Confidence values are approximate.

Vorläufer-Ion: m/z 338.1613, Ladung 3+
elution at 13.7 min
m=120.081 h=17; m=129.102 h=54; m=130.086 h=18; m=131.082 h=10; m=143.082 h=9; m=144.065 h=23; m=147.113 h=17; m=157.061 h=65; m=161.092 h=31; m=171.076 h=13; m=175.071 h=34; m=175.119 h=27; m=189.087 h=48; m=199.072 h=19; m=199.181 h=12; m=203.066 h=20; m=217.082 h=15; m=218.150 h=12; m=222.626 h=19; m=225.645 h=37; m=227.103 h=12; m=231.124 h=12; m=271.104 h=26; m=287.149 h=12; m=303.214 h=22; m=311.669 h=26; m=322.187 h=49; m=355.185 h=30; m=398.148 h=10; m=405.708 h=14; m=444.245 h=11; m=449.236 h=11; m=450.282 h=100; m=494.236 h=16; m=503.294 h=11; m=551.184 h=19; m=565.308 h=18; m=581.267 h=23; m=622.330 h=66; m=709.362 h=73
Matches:
1. SDTSGDFRK (0.99)
PTMs: none
Chemical formula: C41H65N13O17
Explained intensity: 63%
Backbone bonds with an ion: 7 of 8
Measured neutral mass: 1011.462 Da
Peak labels: 120.081 = imm. F, 129.102 = y1-H2O, 130.086 = y1-NH3, 147.113 = y1, 161.092 = TS-CO internal, 171.076 = TS-H2O internal, 175.071 = a2, 189.087 = TS internal, 199.072 = DT-H2O internal, 203.066 = b2, 217.082 = DT internal, 225.645 = y3++, 303.214 = y2, 311.669 = y5++, 355.185 = y6++, 405.708 = y7++, 450.282 = y3, 565.308 = y4, 622.330 = y5, 709.362 = y6

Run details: Derived from Homo sapiens. Recorded for this sample: clinical group: histologically normal; time: fetal; material: gut; extract: basic reversed-phase peptide fractionation; method: basic reversed-phase fractionation, LTQ Orbitrap Elite; fraction: 04. Proteolysis was carried out with trypsin. Precursor fragmentation: HCD.